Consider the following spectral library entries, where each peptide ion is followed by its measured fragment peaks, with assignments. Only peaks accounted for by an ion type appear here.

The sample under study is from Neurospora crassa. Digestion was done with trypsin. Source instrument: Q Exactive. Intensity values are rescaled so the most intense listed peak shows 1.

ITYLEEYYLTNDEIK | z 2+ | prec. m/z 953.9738
(129.103,0.11) (y1-H2O);
(130.087,0.07) (y1-NH3);
(136.076,1.00) (imm(Y));
(147.113,0.09) (y1);
(187.144,0.14) (a2);
(197.129,0.16) (b2-H2O);
(215.139,0.19) (b2);
(225.124,0.05) (int LE-H2O);
(237.123,0.11) (int TY-CO);
(243.134,0.10) (int LE);
(249.160,0.25) (int YL-CO);
(259.093,0.07) (int EE);
(260.198,0.08) (y2);
(265.119,0.15) (int TY);
(277.155,0.12) (int YL);
(359.118,0.06) (int NDE);
(360.192,0.29) (b3-H2O);
(372.179,0.07) (int LEE);
(378.202,0.13) (b3);
(406.201,0.05) (int YLE);
(444.209,0.05) (int LTND);
(460.166,0.08) (int TNDE);
(504.270,0.07) (y4);
(618.309,0.09) (y5);
(719.361,0.18) (y6);
(832.448,0.12) (y7);
(995.507,0.09) (y8);
(1158.571,0.07) (y9)
Confidence in the match: 99%

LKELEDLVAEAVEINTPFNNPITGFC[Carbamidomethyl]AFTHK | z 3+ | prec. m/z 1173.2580
(110.072,0.18) (imm(H));
(120.081,0.15) (imm(F));
(129.103,1.00) (y1-H2O);
(171.113,0.13) (int VA);
(201.087,0.20) (int AE);
(215.140,0.12) (int IT);
(216.098,0.18) (int NT);
(217.134,0.24) (int PF-CO);
(229.118,0.21) (int DL);
(239.115,0.13) (int TH);
(242.187,0.26) (b2);
(243.135,0.12) (int EL);
(245.129,0.20) (int PF);
(266.162,0.17) (y2-H2O);
(272.125,0.15) (int AEA);
(284.172,0.22) (y2);
(300.155,0.16) (int VAE);
(358.158,0.14) (int LED);
(359.172,0.29) (int PFN);
(371.229,0.24) (b3);
(385.219,0.21) (y3);
(399.225,0.18) (int DLVA);
(473.215,0.28) (int PFNN);
(532.287,0.14) (y4);
(613.357,0.16) (b5);
(728.382,0.21) (b6);
(763.355,0.20) (y6);
(841.469,0.19) (b7);
(940.541,0.26) (b8);
(967.447,0.34) (y8);
(1011.569,0.15) (b9);
(1068.493,0.44) (y9);
(1140.612,0.14) (b10);
(1211.655,0.18) (b11);
(1278.630,0.58) (y11)
Confidence in the match: 99%

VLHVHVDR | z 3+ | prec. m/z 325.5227
(110.072,1.00) (imm(H));
(112.087,0.04) (imm(R-NH3));
(158.092,0.11) (y1-NH3);
(175.119,0.86) (y1);
(185.165,0.16) (a2);
(209.140,0.54) (int HV-CO);
(223.156,0.13) (int LH-CO);
(237.135,0.49) (int HV);
(251.150,0.44) (int LH);
(263.640,0.14) (y4^2);
(290.146,0.04) (y2);
(350.219,0.14) (b3);
(381.704,0.12) (y6^2);
(389.213,0.13) (y3);
(526.274,0.63) (y4);
(625.344,0.37) (y5)
Confidence in the match: 99%